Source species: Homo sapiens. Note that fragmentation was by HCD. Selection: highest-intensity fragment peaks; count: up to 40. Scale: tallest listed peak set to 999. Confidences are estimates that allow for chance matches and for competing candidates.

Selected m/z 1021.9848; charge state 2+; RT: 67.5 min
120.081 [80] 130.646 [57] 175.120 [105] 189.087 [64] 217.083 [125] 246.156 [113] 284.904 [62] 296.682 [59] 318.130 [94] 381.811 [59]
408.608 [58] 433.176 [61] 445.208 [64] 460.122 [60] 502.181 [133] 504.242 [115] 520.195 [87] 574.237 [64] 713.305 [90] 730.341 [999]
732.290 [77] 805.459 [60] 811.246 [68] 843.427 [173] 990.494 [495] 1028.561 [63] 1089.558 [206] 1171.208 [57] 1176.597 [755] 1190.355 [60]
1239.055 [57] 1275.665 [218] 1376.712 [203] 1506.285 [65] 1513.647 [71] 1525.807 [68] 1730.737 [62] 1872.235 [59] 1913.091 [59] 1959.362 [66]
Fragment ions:
175.120: y1 +R
246.156: y2 +A
504.242: y4 +EE
730.341: y6 +PE
843.427: y7 +I
990.494: y8 +F
1089.558: y9 +V
1176.597: y10 +S
1275.665: y11 +V
1376.712: y12 +T
217.083: b2 +SE
318.130: b3 +T
520.195: b5 +SD
502.181: b5-H2O
189.087: a2
120.081: Imm-F
Rank 1: SETSDFTVSVFIPEEEAR - 99%
Monoisotopic mass: 2041.9480 Da; Precursor error: +3.4 ppm; Backbone bonds with an ion: 13 of 17